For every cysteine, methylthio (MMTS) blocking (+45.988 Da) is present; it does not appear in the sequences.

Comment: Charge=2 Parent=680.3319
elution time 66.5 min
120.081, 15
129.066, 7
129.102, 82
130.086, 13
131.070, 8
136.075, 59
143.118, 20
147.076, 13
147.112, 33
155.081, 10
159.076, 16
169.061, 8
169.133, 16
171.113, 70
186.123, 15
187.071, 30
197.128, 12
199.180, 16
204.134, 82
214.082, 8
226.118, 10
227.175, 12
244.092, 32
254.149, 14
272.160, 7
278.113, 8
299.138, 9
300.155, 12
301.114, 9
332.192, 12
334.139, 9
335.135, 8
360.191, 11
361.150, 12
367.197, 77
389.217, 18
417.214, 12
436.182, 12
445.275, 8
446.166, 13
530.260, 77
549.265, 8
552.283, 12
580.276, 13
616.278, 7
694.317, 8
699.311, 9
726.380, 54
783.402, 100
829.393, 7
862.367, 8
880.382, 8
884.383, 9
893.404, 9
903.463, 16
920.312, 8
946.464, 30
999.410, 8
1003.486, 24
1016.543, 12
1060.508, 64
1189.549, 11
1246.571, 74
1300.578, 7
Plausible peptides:
1. IGEGGYGPVYYGK | 99%
PTMs: none; Formula: C64H90N14O19; Theoretical neutral mass: 1358.6507 Da; Error: -1.0 ppm; Cleavages seen: 11 of 12; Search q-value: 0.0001; Neutral mass: 1358.649 Da; Residues whose order the peaks leave open: P8-V9
Peak labels:
y1-H2O 129.102
y1-NH3 130.086
Y immonium 136.075
a2 143.118
y1 147.112
int(GP) 155.081
int(GE-CO) 159.076
int(GE-H2O) 169.061
int(PV-CO) 169.133
b2 171.113
y2-H2O 186.123
int(GE) 187.071
int(PV) 197.128
y2 204.134
int(GEG) 244.092
int(GPV) 254.149
a3 272.160
int(GGY) 278.113
b3 300.155
int(GEGG) 301.114
int(GGYG) 335.135
int(PVY) 360.191
y3 367.197
int(YGPV) 417.214
y4 530.260
int(PVYYG) 580.276
y6 726.380
y7 783.402
y8 946.464
y9 1003.486
y10 1060.508
y11 1189.549
y12 1246.571

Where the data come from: Derived from Marchantia polymorpha. Peptides were produced with trypsin as the protease. Fragmentation was carried out by HCD, with Orbitrap Exploris 480 as the instrument.